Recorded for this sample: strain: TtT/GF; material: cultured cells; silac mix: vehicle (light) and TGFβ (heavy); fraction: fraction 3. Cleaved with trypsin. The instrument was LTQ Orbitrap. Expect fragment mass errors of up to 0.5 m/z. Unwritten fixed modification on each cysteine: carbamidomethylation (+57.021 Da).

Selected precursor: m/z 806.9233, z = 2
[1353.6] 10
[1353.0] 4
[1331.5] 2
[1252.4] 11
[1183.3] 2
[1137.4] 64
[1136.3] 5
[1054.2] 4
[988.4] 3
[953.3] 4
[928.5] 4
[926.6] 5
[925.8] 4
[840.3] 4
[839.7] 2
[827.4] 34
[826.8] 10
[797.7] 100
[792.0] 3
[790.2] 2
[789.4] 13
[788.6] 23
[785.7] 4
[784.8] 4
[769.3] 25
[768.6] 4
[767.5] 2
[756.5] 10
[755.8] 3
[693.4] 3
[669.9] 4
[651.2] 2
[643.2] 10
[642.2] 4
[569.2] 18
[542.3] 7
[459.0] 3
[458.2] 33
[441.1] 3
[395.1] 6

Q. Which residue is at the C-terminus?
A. Lysine, written K.

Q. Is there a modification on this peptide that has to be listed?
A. Yes (a heavy SILAC label on K14).

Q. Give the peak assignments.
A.
- 395.1: y3
- 458.2: b4-H2O
- 542.3: y4
- 569.2: y10²⁺
- 643.2: y5
- 669.9: b6-NH3
- 756.5: y6
- 769.3: b7-NH3
- 797.7: precursor-H2O²⁺
- 827.4: y7
- 840.3: b8-NH3
- 926.6: y8
- 953.3: b9-NH3
- 1137.4: y10
- 1252.4: y11
- 1331.5: b12
- 1353.6: y12

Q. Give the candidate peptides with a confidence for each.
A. QMTDPNVALTFLEK[Label:13C(6)]
Posterior probability: 0.99
Other possibilities: nothing close

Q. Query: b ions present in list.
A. b12.

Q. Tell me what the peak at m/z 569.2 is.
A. The signal at m/z 569.2 corresponds to y10²⁺, namely the last 10 residues (PNVALTFLEK), charge 2+.

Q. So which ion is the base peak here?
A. The ion precursor-H2O²⁺ accounts for m/z 797.7: the whole peptide after loss of water.